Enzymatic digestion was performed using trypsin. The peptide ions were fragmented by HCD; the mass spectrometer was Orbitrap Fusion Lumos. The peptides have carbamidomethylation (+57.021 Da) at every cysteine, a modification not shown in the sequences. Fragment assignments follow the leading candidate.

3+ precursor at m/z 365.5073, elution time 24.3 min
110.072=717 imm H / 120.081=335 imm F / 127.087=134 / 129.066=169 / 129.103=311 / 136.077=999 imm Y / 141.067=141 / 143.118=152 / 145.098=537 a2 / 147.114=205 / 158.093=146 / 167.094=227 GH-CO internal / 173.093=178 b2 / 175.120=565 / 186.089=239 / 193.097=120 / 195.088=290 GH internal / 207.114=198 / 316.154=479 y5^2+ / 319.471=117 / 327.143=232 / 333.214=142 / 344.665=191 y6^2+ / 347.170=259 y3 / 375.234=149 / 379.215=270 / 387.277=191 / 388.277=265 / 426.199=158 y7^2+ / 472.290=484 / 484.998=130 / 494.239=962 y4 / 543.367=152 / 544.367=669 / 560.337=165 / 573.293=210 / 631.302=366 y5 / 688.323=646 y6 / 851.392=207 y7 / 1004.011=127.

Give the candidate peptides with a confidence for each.
TAAYGHFGRD [firm, 99%]

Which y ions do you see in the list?
y3, y4, y5, y6 and y7.

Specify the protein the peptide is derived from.
S-adenosylmethionine synthase isoform type-2 (MAT2A, P31153), residues 374 to 383.